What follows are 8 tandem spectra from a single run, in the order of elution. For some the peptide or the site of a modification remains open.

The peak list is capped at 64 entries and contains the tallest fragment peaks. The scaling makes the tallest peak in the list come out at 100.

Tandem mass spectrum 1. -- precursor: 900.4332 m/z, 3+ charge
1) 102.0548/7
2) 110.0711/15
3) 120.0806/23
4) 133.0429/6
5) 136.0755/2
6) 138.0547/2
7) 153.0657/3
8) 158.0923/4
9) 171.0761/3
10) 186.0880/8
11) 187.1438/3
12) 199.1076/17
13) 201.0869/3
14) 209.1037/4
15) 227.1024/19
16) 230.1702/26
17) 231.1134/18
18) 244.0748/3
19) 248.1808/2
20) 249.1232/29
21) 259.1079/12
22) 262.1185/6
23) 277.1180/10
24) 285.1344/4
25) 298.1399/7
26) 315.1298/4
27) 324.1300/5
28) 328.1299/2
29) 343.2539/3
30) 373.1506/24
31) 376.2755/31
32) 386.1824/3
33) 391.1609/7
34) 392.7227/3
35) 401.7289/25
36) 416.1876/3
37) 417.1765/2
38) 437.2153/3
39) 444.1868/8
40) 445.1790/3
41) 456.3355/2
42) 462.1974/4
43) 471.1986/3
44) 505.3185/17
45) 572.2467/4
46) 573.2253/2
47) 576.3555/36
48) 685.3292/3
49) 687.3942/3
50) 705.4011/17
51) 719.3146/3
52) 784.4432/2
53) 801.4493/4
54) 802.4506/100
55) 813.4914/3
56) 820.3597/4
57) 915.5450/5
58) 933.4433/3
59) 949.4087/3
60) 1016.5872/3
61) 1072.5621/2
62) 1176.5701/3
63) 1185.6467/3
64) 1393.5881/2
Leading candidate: EFNAETFTFHADLC(cam)TLPEAEK(tmt)
Estimated confidence: very strong, 99%
Labelled peaks: 102.0548 a1, 110.0711 imm(H), 120.0806 imm(F), 133.0429 imm(C(cam)), 158.0923 NA-CO internal, 186.0880 NA internal, 199.1076 PE-CO internal, 201.0869 AE internal, 209.1037 HA internal, 227.1024 PE internal, 230.1702 intact tag, 249.1232 a2, 259.1079 b2-H2O, 262.1185 FN internal, 277.1180 b2, 285.1344 FH internal, 298.1399 PEA internal, 315.1298 NAE internal, 324.1300 HAD internal, 373.1506 b3-H2O, 376.2755 y1, 386.1824 TFH internal, 391.1609 b3, 392.7227 y5-H2O(2+), 401.7289 y5(2+), 437.2153 HADL internal, 444.1868 b4-H2O, 462.1974 b4, 471.1986 FHAD internal, 505.3185 y2, 573.2253 b5-H2O, 576.3555 y3, 687.3942 y4-H2O, 705.4011 y4, 784.4432 y5-H2O, 802.4506 y5, 1016.5872 y7

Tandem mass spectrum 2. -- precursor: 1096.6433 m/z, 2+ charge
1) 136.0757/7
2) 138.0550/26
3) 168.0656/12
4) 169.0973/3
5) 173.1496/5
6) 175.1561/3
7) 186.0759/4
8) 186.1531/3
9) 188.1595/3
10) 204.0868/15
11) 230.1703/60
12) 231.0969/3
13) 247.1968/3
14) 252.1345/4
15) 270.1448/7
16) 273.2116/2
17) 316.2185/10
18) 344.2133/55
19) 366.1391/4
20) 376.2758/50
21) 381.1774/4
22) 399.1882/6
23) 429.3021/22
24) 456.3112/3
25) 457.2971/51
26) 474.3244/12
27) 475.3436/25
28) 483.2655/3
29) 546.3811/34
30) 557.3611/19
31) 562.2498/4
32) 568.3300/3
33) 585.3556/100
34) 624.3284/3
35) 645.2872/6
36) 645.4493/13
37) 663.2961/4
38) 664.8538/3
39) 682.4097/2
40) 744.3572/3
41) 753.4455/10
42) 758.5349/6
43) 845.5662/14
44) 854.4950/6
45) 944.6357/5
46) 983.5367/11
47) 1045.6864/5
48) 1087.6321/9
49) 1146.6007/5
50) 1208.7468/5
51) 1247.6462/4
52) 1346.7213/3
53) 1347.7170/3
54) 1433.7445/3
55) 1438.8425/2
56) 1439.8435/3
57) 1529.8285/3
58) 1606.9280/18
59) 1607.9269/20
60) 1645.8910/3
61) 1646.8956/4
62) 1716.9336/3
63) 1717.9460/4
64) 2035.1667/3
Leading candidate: (tmt)-NLQPATEYTVSLVAVK(tmt) at M+1
Estimated confidence: very strong, 99%
Labelled peaks: 136.0757 imm(Y), 169.0973 PA internal, 230.1703 intact tag, 231.0969 TE internal, 252.1345 PAT-H2O internal, 270.1448 PAT internal, 316.2185 a1, 344.2133 b1, 376.2758 y1, 399.1882 PATE internal, 429.3021 a2, 457.2971 b2, 475.3436 y2, 546.3811 y3, 557.3611 a3, 562.2498 PATEY internal, 568.3300 b3-NH3, 585.3556 b3, 645.4493 y4, 663.2961 PATEYT internal, 682.4097 b4, 753.4455 b5, 758.5349 y5, 845.5662 y6, 854.4950 b6, 944.6357 y7, 983.5367 b7, 1045.6864 y8, 1087.6321 precursor-NH3(2+), 1146.6007 b8, 1208.7468 y9, 1247.6462 b9, 1346.7213 b10, 1347.7170 b10+i, 1433.7445 b11, 1438.8425 y11, 1439.8435 y11+i, 1606.9280 y13, 1607.9269 y13+i, 1645.8910 b13, 1646.8956 b13+i, 1716.9336 b14, 1717.9460 y14-NH3

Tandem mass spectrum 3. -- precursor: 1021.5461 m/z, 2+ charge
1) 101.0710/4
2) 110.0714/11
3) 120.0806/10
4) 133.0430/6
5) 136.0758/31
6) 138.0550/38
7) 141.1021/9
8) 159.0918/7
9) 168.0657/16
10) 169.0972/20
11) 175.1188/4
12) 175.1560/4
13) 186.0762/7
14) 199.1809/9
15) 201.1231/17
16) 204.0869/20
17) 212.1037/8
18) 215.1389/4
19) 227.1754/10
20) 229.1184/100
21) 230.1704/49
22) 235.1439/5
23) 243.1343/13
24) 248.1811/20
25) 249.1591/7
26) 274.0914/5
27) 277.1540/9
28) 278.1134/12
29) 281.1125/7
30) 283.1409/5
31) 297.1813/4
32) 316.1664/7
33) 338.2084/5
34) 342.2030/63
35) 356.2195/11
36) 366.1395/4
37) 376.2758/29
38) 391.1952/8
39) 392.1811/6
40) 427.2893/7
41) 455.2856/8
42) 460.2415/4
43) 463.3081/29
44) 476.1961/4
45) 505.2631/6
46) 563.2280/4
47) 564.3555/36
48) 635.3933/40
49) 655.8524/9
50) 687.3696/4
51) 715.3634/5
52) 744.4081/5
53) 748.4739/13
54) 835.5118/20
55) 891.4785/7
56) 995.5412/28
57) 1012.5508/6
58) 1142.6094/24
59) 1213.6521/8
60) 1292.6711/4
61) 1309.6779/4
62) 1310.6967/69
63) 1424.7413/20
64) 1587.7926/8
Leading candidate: VELLYNPAFC(cam)SLATSK(tmt)
Estimated confidence: very strong, 99%
Labelled peaks: 120.0806 imm(F), 133.0430 imm(C(cam)), 136.0758 imm(Y), 141.1021 PA-CO internal, 169.0972 PA internal, 199.1809 LL-CO internal, 201.1231 a2, 212.1037 NP internal, 215.1389 EL-CO internal, 227.1754 LL internal, 229.1184 b2, 230.1704 intact tag, 243.1343 EL internal, 249.1591 LY-CO internal, 277.1540 LY internal, 278.1134 YN internal, 283.1409 NPA internal, 316.1664 PAF internal, 338.2084 ELL-H2O internal, 342.2030 b3, 356.2195 ELL internal, 376.2758 y1, 391.1952 LYN internal, 427.2893 a4, 455.2856 b4, 463.3081 y2, 476.1961 PAFC(cam) internal, 563.2280 PAFC(cam)S internal, 564.3555 y3, 635.3933 y4, 655.8524 y10(2+), 715.3634 b6-NH3, 748.4739 y5, 835.5118 y6, 995.5412 y7, 1142.6094 y8, 1213.6521 y9, 1310.6967 y10, 1424.7413 y11, 1587.7926 y12

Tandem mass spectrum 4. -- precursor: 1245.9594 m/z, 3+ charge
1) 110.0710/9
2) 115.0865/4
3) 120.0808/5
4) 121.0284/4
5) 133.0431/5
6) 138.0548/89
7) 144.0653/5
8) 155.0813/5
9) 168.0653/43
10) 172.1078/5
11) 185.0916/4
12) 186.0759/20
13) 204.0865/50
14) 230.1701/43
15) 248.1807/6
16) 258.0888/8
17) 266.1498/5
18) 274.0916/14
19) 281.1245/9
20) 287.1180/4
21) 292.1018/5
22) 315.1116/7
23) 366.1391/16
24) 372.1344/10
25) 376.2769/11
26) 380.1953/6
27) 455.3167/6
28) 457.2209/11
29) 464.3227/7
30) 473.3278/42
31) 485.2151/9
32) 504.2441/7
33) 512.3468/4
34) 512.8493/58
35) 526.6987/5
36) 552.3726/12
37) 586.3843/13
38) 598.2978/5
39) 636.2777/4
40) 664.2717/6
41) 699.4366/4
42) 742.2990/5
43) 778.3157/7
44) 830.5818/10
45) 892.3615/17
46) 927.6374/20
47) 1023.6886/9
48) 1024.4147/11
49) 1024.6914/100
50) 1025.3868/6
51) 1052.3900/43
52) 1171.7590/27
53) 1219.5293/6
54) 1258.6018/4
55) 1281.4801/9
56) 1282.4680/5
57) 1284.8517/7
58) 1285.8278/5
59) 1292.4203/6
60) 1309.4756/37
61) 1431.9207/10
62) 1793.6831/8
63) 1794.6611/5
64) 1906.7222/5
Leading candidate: (tmt)-C(cam)NC(cam)NNC(cam)PC(cam)PGC(cam)GLLGGPSVFIFPPK(tmt)PK(tmt) at M+1
Estimated confidence: very strong, 99%
Labelled peaks: 120.0808 imm(F), 133.0431 imm(C(cam)), 155.0813 PG internal, 185.0916 PS internal, 230.1701 intact tag, 258.0888 C(cam)P internal, 315.1116 C(cam)PG internal, 372.1344 NC(cam)P internal, 376.2769 y1, 455.3167 y2-H2O, 464.3227 y4(2+), 473.3278 y2, 485.2151 PGC(cam)GL internal, 504.2441 b2, 512.8493 y5(2+), 552.3726 PPK(tmt) internal, 586.3843 y6(2+), 598.2978 PGC(cam)GLL internal, 636.2777 a3, 664.2717 b3, 699.4366 FPPK(tmt) internal, 778.3157 b4, 830.5818 y3, 892.3615 b5, 927.6374 y4, 1024.6914 y5, 1052.3900 b6, 1171.7590 y6, 1281.4801 a8, 1284.8517 y7, 1309.4756 b8, 1431.9207 y8, 1793.6831 b13

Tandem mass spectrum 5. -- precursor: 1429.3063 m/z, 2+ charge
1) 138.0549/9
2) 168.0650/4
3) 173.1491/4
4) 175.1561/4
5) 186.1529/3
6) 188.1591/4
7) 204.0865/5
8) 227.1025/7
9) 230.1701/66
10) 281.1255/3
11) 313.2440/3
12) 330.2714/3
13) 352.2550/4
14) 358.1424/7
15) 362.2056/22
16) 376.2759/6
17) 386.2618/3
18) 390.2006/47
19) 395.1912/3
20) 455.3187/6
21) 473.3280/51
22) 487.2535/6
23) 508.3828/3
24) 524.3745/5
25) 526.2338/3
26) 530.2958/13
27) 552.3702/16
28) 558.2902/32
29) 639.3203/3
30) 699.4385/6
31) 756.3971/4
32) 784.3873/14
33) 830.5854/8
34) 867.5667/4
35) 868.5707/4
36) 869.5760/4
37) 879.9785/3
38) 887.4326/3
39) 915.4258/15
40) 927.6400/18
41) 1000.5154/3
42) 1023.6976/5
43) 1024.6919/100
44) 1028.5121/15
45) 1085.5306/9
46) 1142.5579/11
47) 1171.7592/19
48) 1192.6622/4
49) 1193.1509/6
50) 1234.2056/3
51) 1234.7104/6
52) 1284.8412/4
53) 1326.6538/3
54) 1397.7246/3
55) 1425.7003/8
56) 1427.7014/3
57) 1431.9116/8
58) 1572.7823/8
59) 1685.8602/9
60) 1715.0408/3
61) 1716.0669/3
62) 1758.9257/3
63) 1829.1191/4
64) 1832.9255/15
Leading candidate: (tmt)-C(cam)PAPEMLGGPSVFIFPPK(tmt)PK(tmt) at M+1
Estimated confidence: very strong, 99%
Labelled peaks: 227.1025 PE internal, 230.1701 intact tag, 358.1424 PEM internal, 362.2056 a1, 376.2759 y1, 390.2006 b1, 395.1912 PAPE internal, 455.3187 y2-H2O, 473.3280 y2, 487.2535 b2, 526.2338 PAPEM internal, 530.2958 a3, 552.3702 PPK(tmt) internal, 558.2902 b3, 639.3203 PAPEML internal, 699.4385 FPPK(tmt) internal, 784.3873 b5, 830.5854 y3, 887.4326 a6, 915.4258 b6, 927.6400 y4, 1000.5154 a7, 1024.6919 y5, 1028.5121 b7, 1085.5306 b8, 1142.5579 b9, 1171.7592 y6, 1234.2056 y19(2+), 1234.7104 y19(2+)+i, 1284.8412 y7, 1425.7003 b12, 1431.9116 y8, 1572.7823 b13, 1685.8602 b14, 1829.1191 y13, 1832.9255 b15

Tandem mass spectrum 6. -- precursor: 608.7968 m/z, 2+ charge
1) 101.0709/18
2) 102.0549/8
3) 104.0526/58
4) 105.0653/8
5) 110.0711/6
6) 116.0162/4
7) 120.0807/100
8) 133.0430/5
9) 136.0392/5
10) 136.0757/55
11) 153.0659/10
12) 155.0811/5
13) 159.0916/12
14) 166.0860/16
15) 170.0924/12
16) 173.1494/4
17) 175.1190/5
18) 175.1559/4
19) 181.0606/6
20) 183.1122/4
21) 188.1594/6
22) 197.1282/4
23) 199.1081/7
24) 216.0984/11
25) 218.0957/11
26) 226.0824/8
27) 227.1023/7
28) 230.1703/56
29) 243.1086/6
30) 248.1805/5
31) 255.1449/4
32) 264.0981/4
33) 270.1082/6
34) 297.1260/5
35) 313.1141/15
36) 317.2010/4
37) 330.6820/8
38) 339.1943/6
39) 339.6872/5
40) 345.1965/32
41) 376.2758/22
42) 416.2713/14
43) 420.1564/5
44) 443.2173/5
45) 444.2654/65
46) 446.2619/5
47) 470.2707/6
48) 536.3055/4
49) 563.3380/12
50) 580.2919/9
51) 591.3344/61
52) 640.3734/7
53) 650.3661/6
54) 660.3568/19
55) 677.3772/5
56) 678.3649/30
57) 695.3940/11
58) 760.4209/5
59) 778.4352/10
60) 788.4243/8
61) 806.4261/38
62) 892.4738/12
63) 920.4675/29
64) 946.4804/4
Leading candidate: (tmt)-DVFSQNMF
Estimated confidence: very strong, 99%
Labelled peaks: 101.0709 imm(Q), 104.0526 imm(M), 120.0807 imm(F), 166.0860 y1, 216.0984 SQ internal, 230.1703 intact tag, 243.1086 QN internal, 297.1260 y2, 317.2010 a1, 345.1965 b1, 416.2713 a2, 444.2654 b2, 563.3380 a3, 591.3344 b3, 650.3661 a4, 660.3568 b4-H2O, 678.3649 b4, 806.4261 b5, 892.4738 a6, 920.4675 b6

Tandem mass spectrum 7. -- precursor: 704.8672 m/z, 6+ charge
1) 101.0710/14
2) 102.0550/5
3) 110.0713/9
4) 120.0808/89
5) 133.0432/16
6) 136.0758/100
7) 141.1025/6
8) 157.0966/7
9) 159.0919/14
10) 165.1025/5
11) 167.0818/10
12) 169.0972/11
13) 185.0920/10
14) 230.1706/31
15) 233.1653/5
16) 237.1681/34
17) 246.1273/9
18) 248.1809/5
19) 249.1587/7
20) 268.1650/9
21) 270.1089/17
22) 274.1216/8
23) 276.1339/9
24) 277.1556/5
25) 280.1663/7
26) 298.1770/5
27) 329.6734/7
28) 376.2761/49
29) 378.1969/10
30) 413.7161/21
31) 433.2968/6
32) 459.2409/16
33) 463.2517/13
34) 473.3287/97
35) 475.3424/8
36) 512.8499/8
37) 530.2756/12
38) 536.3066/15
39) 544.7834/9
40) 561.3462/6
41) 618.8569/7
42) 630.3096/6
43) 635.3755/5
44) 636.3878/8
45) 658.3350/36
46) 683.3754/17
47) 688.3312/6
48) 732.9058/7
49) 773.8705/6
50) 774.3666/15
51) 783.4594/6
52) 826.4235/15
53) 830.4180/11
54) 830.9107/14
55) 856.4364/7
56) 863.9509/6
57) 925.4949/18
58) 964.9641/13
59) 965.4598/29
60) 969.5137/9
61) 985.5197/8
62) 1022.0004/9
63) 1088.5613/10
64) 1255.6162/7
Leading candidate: (tmt)-NDAQPAVYLFQPSPDQLHTGSASVVC(cam)LLN(deam)SFYPK(tmt) at M+1
Estimated confidence: moderate, 75%
Other candidates: (tmt)-NDAQPAVYLFQPSPDQLHTGSASVVC(cam)LLNSFYPK(tmt) at M+2 [very weak, 15%]
Labelled peaks, taking the likeliest candidate: 101.0710 imm(Q), 110.0713 imm(H), 120.0808 imm(F), 133.0432 imm(C(cam)), 136.0758 imm(Y), 141.1025 PA-CO internal, 157.0966 PS-CO internal, 167.0818 PS-H2O internal, 169.0972 PA internal, 185.0920 PS internal, 230.1706 intact tag, 237.1681 y2(2+), 246.1273 C(cam)L-CO internal, 249.1587 YL-CO internal, 268.1650 PAV internal, 274.1216 C(cam)L internal, 276.1339 FQ internal, 277.1556 YL internal, 376.2761 y1, 459.2409 b2, 473.3287 y2, 530.2756 b3, 636.3878 y3, 658.3350 b4, 783.4594 y4, 826.4235 b6, 925.4949 b7, 985.5197 y6, 1088.5613 b8

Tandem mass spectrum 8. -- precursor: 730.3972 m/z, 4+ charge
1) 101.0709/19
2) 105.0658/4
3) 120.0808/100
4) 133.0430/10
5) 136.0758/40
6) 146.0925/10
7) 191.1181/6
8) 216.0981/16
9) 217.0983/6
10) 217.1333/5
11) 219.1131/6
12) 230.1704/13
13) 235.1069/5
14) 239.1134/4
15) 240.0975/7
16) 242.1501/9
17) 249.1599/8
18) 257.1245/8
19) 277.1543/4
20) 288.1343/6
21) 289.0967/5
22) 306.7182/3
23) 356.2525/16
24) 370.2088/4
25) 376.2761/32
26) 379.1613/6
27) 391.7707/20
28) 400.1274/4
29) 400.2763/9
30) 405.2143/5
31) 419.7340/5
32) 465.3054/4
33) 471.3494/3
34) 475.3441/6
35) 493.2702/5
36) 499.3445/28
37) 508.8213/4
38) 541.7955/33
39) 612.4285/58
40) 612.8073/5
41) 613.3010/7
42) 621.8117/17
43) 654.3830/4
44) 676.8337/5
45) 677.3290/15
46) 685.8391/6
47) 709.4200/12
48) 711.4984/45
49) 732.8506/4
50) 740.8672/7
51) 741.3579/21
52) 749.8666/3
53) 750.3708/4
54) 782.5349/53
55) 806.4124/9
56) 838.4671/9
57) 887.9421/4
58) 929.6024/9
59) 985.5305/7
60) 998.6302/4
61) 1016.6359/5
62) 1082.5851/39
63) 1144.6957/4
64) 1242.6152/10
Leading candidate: (tmt)-GLVLVAFSQYLQQC(cam)PFED(-h2o)HVK(tmt)
Estimated confidence: moderate, 80%
Other candidates: (tmt)-GLVLVAFSQYLQQC(cam)PFE(-h2o)DHVK(tmt) [very weak, 5%]
Labelled peaks, taking the likeliest candidate: 101.0709 imm(Q), 120.0808 imm(F), 133.0430 imm(C(cam)), 136.0758 imm(Y), 191.1181 AF-CO internal, 216.0981 SQ internal, 217.0983 FS-H2O internal, 219.1131 AF internal, 230.1704 intact tag, 235.1069 FS internal, 242.1501 LQ internal, 249.1599 YL-CO internal, 257.1245 QQ internal, 277.1543 YL internal, 289.0967 QC(cam) internal, 370.2088 LQQ internal, 376.2761 y1, 379.1613 SQY internal, 400.2763 b2, 405.2143 QYL internal, 419.7340 y5(2+), 471.3494 a3, 475.3441 y2, 493.2702 y6(2+), 499.3445 b3, 541.7955 y7(2+), 612.4285 b4, 612.8073 y8-H2O(2+), 613.3010 y8-NH3(2+), 621.8117 y8(2+), 676.8337 y9-H2O(2+), 677.3290 y9-NH3(2+), 685.8391 y9(2+), 709.4200 y4, 711.4984 b5, 740.8672 y10-H2O(2+), 741.3579 y10-NH3(2+), 749.8666 y10(2+), 750.3708 y10(2+)+i, 782.5349 b6, 806.4124 y11(2+), 838.4671 y5, 887.9421 y12(2+), 929.6024 b7, 985.5305 y6, 998.6302 b8-H2O, 1016.6359 b8, 1082.5851 y7, 1144.6957 b9, 1242.6152 y8

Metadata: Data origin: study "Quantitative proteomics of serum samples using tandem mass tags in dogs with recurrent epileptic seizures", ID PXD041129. Taxon: Canis lupus. The sample: material: serum. Proteins were digested with trypsin. Instrument: Q Exactive.